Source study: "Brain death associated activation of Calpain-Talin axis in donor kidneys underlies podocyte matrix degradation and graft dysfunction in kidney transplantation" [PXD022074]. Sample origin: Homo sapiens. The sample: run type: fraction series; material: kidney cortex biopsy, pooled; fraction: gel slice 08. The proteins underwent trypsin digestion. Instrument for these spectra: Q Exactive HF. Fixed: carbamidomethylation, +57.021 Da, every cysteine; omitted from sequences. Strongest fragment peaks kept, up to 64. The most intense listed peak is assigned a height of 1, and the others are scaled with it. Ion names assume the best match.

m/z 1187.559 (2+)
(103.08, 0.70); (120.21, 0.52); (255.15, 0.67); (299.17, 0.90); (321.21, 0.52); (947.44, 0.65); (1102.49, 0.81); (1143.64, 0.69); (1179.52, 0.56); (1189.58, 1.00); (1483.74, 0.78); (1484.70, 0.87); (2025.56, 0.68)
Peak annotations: 1189.58 y11 | 299.17 b3 | 1484.70 b14 | 1102.49 y20^2 | 947.44 y9
Top candidate: AVQMGMSSVFFNKGENCIAAGR
Chance of being right: 0.90
Alternatives: none
Molecular formula: C100H160N30O31S3 | Matched intensity: 45% | Bond coverage: 5 of 21 | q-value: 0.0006 | Protein match: Cytosolic 10-formyltetrahydrofolate dehydrogenase (ALDH1L1, O75891)